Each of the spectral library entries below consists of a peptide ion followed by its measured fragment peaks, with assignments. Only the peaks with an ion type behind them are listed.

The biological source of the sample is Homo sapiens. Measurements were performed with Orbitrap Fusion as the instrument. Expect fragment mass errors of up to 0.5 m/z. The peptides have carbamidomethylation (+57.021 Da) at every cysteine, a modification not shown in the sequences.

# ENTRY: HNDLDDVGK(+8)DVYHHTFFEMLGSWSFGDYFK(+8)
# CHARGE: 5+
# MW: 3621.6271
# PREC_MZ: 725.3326
# m/e	rel. int.	label
159.0	100.0	immonium W
235.1	8.5	b2-NH3
252.1	21.8	b2
298.2	8.0	b5(2+)
302.2	26.7	y2
405.1	8.7	b7(2+)
465.2	13.6	y3
480.3	10.2	b4
559.3	11.9	b10(2+)
580.2	11.2	y4
637.3	53.6	y5
638.3	15.6	y5 isotope
710.2	28.1	b6
711.2	12.9	b6 isotope
767.3	8.6	y6-NH3
770.7	54.6	b19(3+)
784.3	54.1	y6
785.3	24.9	y6 isotope
866.4	11.5	b8
871.3	79.0	y7
872.3	43.3	y7 isotope
951.5	13.6	b16(2+)
1057.4	18.6	y8
1058.4	11.0	y8 isotope
1089.7	45.8	b18(2+)
1154.9	9.0	b19(2+)
1183.5	12.9	y10-H2O
1201.5	9.8	y10
END
Conf.: 99%